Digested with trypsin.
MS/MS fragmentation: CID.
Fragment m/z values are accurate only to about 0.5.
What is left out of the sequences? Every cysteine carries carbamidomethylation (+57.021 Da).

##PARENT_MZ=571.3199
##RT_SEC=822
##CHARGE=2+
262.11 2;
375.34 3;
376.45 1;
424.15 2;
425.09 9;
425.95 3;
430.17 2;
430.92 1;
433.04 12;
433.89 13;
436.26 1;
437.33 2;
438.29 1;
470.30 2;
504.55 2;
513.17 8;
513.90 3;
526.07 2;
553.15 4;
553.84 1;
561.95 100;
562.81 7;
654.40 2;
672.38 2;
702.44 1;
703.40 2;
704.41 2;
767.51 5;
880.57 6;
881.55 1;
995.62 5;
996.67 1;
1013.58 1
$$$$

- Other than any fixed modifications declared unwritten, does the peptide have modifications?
  The answer is no.

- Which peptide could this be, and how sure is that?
  AGRANPSLLDK
ID confidence: near certain
Also possible: -

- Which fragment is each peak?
  m/z 375.34: y3
m/z 470.30: b5
m/z 561.95: parent-18^2+
m/z 767.51: b8
m/z 880.57: b9
m/z 881.55: b9 13C

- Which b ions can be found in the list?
  b5, b8 and b9.